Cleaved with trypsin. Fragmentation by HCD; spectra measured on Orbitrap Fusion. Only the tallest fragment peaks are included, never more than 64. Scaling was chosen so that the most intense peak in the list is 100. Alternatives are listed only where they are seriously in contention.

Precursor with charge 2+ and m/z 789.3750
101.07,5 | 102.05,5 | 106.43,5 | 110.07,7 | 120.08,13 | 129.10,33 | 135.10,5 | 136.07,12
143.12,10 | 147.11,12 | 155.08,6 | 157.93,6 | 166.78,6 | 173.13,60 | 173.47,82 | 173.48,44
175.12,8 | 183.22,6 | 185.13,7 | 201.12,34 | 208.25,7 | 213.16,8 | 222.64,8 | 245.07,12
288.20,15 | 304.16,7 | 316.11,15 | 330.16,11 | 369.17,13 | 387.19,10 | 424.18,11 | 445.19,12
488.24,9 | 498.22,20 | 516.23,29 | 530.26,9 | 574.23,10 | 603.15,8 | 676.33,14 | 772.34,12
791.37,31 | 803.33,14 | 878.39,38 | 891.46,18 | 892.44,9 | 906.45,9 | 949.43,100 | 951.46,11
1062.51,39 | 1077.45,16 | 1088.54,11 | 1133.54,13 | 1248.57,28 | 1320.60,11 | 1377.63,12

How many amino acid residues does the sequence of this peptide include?
Residues: 15.

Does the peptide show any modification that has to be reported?
None to report.

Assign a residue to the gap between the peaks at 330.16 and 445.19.
The gap is 115.03, which matches aspartate (D), residue mass 115.03.

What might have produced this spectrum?
SLEDAIASDTSGHFK
Est. probability: 0.99
Other possibilities: -

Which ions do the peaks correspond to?
147.11 is y1 +K | 676.33 is y6 | 791.37 is y7 +D | 878.39 is y8 +S | 949.43 is y9 +A | 1062.51 is y10 +I | 1133.54 is y11 +A | 1248.57 is y12 +D | 1377.63 is y13 +E | 201.12 is b2 +SL | 330.16 is b3 +E | 445.19 is b4 +D | 516.23 is b5 +A | 129.10 is y1-H2O | 387.19 is y7-H2O++ | 498.22 is b5-H2O | 173.13 is a2 | 185.13 is int AI | 245.07 is int ED | 316.11 is int EDA | 102.05 is imm E | 110.07 is imm H | 120.08 is imm F

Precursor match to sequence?
The theoretical value, m/z 789.3757, yields a relative error of -0.9 ppm.

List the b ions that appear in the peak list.
b2, b3, b4 and b5.